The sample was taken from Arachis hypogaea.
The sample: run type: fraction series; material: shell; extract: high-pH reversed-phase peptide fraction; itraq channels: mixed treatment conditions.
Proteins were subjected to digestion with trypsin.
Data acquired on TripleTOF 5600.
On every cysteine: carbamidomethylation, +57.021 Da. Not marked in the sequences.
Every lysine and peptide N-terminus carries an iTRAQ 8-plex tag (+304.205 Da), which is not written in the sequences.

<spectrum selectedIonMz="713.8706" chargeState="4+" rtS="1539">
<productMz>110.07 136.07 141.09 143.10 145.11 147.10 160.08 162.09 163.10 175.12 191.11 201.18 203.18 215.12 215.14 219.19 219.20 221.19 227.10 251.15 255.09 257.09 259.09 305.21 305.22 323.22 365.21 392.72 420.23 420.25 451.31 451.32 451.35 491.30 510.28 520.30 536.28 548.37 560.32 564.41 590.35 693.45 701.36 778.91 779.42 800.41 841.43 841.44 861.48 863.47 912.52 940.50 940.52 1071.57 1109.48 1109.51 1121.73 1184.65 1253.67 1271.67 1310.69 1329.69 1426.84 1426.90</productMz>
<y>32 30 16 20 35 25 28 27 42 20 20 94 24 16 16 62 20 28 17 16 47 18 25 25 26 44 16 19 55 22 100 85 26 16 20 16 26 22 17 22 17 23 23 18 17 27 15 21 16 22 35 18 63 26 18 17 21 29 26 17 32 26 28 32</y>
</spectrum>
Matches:
1) DIGHGGVMISGLDSSVSNEELK - 99%
Molecular formula: C107[13C]14H202N32[15N]2O42S; Calculated monoisotopic mass: 2851.4847 Da; Matched intensity: 27%; Cleavages seen: 11 of 21; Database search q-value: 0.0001; Protein's organism: Arachis hypogaea; Observed mass: 2851.453 Da; Stretches of unproven order: D1-G3, H4-G5, G11-D13, S14-E19
Peak labels:
imm(H)	110.07
b5++	392.72
y1+	451.32
b8++	536.28
y2+	564.41
b3+	590.35
y3+	693.45
b13++	778.91
b6+	841.44
a7+	912.52
b7+	940.52
b8+	1071.57
b9+	1184.65
b10-H2O+	1253.67
b10+	1271.67
b11-H2O+	1310.69